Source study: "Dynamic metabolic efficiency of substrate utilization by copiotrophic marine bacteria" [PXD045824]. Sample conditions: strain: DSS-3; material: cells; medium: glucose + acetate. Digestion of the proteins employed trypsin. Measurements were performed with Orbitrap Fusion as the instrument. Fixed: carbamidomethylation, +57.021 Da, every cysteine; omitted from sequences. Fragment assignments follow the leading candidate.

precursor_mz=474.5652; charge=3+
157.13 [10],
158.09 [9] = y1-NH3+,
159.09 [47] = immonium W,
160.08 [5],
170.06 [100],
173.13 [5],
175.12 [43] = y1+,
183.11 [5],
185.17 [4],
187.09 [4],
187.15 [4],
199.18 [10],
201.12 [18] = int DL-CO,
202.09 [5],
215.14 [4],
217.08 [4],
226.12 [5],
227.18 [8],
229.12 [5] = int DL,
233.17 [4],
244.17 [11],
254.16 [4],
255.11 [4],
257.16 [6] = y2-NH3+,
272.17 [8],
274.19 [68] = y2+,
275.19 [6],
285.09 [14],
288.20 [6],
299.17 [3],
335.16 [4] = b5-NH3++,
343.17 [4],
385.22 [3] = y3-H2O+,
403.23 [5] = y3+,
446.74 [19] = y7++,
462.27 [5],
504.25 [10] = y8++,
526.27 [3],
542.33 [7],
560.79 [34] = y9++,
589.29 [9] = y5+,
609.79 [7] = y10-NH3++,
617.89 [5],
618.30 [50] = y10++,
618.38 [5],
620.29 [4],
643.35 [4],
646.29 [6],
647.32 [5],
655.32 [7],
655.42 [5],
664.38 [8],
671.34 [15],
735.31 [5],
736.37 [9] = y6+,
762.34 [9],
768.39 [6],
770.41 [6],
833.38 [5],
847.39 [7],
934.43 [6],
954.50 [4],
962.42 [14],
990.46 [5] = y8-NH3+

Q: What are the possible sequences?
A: WDLDRFDAEVR
Match probability: 99%

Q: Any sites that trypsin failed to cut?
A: 1 (after R5).

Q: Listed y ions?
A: y1, y2, y3, y5, y6, y7, y8, y9 and y10.

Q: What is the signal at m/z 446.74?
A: The ion at m/z 446.74 is y7++, corresponding to the last 7 residues (RFDAEVR), charge 2+.

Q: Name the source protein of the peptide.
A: Choline sulfatase (betC-1, Q5LUH1, Ruegeria pomeroyi), residues 439 to 449.